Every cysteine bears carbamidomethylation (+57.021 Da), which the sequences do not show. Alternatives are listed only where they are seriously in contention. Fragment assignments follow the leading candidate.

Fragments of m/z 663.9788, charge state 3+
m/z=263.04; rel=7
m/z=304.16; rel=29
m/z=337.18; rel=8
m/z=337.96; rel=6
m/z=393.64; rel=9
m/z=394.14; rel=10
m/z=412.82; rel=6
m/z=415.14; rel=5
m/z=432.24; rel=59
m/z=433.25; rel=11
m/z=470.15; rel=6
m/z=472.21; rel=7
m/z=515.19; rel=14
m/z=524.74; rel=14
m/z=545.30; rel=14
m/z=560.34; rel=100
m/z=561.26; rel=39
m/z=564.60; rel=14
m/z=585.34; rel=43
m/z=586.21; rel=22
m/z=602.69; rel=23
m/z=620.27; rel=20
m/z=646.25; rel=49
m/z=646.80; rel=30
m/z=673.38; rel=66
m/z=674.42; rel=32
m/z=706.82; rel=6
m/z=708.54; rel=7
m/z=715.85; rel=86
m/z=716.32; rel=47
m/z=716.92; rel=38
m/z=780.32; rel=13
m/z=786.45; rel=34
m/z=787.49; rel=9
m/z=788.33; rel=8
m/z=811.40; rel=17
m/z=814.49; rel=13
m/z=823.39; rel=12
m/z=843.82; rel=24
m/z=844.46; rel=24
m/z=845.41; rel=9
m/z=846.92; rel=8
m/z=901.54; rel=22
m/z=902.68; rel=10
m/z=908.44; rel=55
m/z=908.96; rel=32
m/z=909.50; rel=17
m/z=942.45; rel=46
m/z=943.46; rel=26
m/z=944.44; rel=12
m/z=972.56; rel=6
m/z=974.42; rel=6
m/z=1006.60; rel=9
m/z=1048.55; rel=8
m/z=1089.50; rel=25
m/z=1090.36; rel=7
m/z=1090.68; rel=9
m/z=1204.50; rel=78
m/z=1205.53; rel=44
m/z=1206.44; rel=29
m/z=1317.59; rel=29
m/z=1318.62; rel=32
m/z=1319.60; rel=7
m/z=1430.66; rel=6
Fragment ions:
- y2 +ER, 304.16
- y3 +Q, 432.24
- y4 +Q, 560.34
- y5 +L, 673.38
- y5^2, 337.18
- y6 +I, 786.45
- y7 +D, 901.54
- y8 +F, 1048.55
- y8^2, 524.74
- b5, 470.15
- b6 +D, 585.34
- b8 +PE, 811.40
- b9 +M, 942.45
- b10 +F, 1089.50
- b10^2, 545.30
- b11 +D, 1204.50
- b11^2, 602.69
- b12 +I, 1317.59
- b13 +L, 1430.66
- b13^2, 715.85
- b15^2 +QQ, 843.82
- b16^2 +E, 908.44
- y3-NH3, 415.14
- b13-H2O^2, 706.82
- b14^2 or y13-H2O^2, 780.32
- y3 iso1, 433.25
- y4 iso1, 561.26
- b6 iso1, 586.21
- y5 iso1, 674.42
- y6 iso1, 787.49
- y7 iso1, 902.68
- b9 iso1, 943.46
- b10 iso1, 1090.36
- b11 iso1, 1205.53
Top hit: PVSEGDPEMFDILQQER (99%)
Mods: none
Calculated mass: 1988.9150 Da
Precursor mass error: -0.2 ppm
Cleavages seen: 11 of 16
From protein: Serine hydroxymethyltransferase, mitochondrial (SHM1, P37292)
Species: Saccharomyces cerevisiae
Observed mass: 1988.915 Da

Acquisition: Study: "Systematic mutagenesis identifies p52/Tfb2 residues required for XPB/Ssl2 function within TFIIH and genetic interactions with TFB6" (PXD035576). The sample is from Saccharomyces cerevisiae. Experimental condition: material: Rad3-protein A immunoprecipitate (TFIIH) from whole-cell extract; medium: CSM minus leucine; extract: IgG pull-down, TEV elution, trypsin digest. The proteins had been digested by trypsin. What were the spectra measured on? Orbitrap Eclipse. Fragments were measured at unit resolution, so match them within 0.5 m/z.